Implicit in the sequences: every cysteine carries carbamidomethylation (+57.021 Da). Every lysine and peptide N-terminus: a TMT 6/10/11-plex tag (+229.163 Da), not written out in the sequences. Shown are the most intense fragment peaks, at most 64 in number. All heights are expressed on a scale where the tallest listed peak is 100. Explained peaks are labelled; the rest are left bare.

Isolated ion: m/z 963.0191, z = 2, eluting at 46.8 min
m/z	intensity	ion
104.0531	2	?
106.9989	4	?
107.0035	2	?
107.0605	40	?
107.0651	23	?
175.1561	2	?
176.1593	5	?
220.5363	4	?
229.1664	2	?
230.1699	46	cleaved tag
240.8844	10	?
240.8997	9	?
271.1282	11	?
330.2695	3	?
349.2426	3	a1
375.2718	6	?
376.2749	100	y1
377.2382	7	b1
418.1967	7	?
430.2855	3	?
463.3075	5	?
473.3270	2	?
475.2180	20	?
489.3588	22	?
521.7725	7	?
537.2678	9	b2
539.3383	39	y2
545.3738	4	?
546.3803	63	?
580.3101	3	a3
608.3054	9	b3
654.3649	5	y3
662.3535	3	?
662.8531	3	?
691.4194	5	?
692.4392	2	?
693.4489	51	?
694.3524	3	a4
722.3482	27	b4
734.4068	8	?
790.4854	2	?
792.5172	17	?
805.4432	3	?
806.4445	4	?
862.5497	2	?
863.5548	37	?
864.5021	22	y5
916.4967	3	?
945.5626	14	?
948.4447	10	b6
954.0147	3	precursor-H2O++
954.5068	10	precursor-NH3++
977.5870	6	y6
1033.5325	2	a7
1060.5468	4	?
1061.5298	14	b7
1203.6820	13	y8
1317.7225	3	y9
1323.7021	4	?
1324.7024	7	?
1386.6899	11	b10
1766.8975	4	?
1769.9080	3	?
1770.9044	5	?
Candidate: FCANPELPLDYK (confidence 0.99)
Chemical formula: C83[13C]8H139N17[15N]2O24S
Cleavages seen: 9 of 11
Source protein: Small ribosomal subunit protein bS18 (rpsR, A0A6P1ZH81)
Protein positions: 16-27
Taxon: Oceanidesulfovibrio marinus
Observed mass: 1924.024 Da
Residues whose order the peaks leave open: P5-E6, P8-L9

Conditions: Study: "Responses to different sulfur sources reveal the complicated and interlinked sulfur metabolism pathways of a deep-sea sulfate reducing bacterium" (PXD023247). Origin (species): Oceanidesulfovibrio marinus. Sample details: run type: fraction series; strain: CS1; material: cells. Proteolysis was carried out with trypsin. Run on Q Exactive Plus, fragmented with HCD.